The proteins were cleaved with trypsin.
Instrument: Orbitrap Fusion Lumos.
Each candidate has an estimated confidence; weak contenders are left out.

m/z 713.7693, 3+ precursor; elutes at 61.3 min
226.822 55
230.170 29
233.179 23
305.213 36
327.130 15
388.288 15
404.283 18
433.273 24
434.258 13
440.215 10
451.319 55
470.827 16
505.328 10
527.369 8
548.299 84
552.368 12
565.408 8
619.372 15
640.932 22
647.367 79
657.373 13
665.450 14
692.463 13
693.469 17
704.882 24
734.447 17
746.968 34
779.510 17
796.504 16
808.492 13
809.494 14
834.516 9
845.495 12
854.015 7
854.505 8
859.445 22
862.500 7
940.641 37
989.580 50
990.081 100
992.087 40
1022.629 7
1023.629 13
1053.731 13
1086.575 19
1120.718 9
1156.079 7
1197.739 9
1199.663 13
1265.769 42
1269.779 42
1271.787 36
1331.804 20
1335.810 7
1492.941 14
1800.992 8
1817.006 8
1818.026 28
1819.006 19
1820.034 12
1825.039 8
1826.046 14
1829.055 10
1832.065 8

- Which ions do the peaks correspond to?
  y1 +K[TMTpro] 451.319
y3 +GK[TMTpro] 940.641
y3^2 470.827
y4 +I 1053.731
y4^2 527.369
y6^2 +NL 640.932
y8 +PD 1492.941
y8^2 746.968
y9^2 +V 796.504
y10^2 +D 854.015
b1 +[TMTpro]-Q 433.273
b2 +D 548.299
b3 +V 647.367
b5 +PD 859.445
b7 +NL 1086.575
b8 +I 1199.663
y10-NH3^2 845.495
a3 619.372
internal PDN 327.130
internal PDNL 440.215
whole tag 305.213

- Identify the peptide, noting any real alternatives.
    [TMTpro]-QDVPDNLIGK[TMTpro]K[TMTpro]: very strong

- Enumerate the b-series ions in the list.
  b1, b2, b3, b5, b7 and b8.